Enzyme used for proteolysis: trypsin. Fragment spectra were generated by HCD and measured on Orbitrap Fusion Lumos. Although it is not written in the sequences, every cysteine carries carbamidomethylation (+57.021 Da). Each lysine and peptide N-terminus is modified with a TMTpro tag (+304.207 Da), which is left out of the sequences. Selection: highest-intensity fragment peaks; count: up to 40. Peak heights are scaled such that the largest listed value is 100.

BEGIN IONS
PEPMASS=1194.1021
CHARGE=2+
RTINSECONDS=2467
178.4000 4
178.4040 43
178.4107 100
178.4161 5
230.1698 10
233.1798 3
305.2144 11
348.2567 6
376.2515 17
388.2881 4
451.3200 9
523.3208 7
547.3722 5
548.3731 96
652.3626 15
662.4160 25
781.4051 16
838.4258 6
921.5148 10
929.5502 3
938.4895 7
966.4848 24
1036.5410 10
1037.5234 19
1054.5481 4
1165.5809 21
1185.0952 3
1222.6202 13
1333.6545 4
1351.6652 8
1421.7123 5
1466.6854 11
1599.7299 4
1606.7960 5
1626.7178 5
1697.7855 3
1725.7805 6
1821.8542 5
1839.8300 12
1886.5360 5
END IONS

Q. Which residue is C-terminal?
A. Lysine, symbol K.

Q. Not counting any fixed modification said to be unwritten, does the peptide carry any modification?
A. No reportable modification.

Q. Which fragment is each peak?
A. 451.3200: y1 +K, 548.3731: y2 +P, 662.4160: y3 +N, 921.5148: y5 +CV, 1036.5410: y6 +D, 1222.6202: y7 +W, 1421.7123: y9 +AQ, 1606.7960: y11 +GQ, 376.2515: b1 +A, 523.3208: b2 +F, 652.3626: b3 +E, 781.4051: b4 +E, 838.4258: b5 +G, 966.4848: b6 +Q, 1037.5234: b7 +A, 1165.5809: b8 +Q, 1351.6652: b9 +W, 1466.6854: b10 +D, 1626.7178: b11 +C, 1725.7805: b12 +V, 1839.8300: b13 +N, 1333.6545: b9-H2O, 348.2567: a1, 938.4895: a6, 1697.7855: a12, 1185.0952: precursor-H2O++, 305.2144: whole tag

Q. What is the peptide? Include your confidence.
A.
- AFEEGQAQWDCVNPK (0.99)

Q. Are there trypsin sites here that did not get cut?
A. No missed cleavages.

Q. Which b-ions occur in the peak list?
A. b1, b2, b3, b4, b5, b6, b7, b8, b9, b10, b11, b12 and b13.

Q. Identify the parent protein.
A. Copine-7 (CPNE7, Q9UBL6), residues 330 to 344.

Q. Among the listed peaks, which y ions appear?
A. y1, y2, y3, y5, y6, y7, y9 and y11.